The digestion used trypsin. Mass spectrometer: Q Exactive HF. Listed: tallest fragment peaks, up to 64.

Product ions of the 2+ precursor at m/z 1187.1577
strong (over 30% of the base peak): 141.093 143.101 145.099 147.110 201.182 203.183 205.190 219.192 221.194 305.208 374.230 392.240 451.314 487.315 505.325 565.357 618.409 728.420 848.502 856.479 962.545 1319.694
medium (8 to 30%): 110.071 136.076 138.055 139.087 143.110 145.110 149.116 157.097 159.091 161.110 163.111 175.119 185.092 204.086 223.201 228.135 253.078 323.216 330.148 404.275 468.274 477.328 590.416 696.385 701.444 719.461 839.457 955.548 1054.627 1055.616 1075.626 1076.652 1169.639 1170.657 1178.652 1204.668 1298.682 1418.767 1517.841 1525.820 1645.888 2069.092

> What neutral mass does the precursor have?
Take the m/z, subtract 1.00728, multiply what remains by 2, and you get 2372.301 Da.

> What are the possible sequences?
{"[iTRAQ8plex]-SILTENLEDVVQYNK[iTRAQ8plex]": "very high"}

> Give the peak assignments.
{"imm(Y)": 136.076, "internal NL": 228.135, "b1": 392.240, "y1": 451.314, "a2": 477.328, "b2-H2O": 487.315, "b2": 505.325, "y2": 565.357, "a3": 590.416, "b3": 618.409, "b4-H2O": 701.444, "b4": 719.461, "y3": 728.420, "y4-NH3": 839.457, "b5": 848.502, "y4": 856.479, "y5": 955.548, "b6": 962.545, "y6": 1054.627, "b7": 1075.626, "y7": 1169.639, "p-NH3²⁺": 1178.652, "b8": 1204.668, "y8": 1298.682, "b9": 1319.694, "b10": 1418.767, "b11": 1517.841, "y10": 1525.820, "b12": 1645.888}

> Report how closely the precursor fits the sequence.
Calculated m/z: 1187.1597; error: -1.7 ppm.

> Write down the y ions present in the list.
y1, y2, y3, y4, y5, y6, y7, y8 and y10.